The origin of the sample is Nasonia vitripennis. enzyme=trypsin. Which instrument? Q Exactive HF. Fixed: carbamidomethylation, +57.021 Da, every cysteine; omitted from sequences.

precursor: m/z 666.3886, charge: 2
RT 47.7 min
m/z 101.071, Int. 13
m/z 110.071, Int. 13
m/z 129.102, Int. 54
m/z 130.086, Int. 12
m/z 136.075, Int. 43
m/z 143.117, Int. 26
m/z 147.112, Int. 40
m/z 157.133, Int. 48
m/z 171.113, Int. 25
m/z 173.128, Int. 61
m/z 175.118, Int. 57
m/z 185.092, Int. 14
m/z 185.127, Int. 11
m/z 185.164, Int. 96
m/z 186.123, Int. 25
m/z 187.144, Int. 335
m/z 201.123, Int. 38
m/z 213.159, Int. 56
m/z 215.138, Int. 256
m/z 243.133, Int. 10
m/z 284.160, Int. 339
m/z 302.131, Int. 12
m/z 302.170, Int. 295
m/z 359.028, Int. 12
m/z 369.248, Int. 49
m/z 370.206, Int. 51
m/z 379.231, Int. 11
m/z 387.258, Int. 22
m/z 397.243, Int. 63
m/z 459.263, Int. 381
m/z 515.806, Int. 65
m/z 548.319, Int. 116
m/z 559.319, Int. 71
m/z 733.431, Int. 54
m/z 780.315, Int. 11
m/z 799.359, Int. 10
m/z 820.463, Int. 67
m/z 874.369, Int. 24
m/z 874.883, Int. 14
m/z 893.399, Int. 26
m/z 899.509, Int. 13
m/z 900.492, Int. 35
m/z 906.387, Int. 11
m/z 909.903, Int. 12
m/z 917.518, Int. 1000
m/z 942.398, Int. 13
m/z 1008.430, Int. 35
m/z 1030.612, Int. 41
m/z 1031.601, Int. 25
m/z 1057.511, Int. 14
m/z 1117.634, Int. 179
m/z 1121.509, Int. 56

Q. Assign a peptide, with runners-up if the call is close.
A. TLSLPSGKPYLR (secure)

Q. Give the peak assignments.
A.
136.075	Y immonium
173.128	internal LS-CO
175.118	y1
185.092	internal PS
186.123	internal GK
187.144	a2
201.123	internal LS
215.138	b2
284.160	b3-H2O
302.170	b3
370.206	internal PSGK
397.243	b4-H2O
459.263	y8++
515.806	y9++
548.319	y4
559.319	y10++
733.431	y6
820.463	y7
899.509	y8-H2O
900.492	y8-NH3
917.518	y8
1030.612	y9
1117.634	y10

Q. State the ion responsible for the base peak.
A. The identity of the m/z 917.518 peak is y8: the last 8 residues (PSGKPYLR), charge 1+.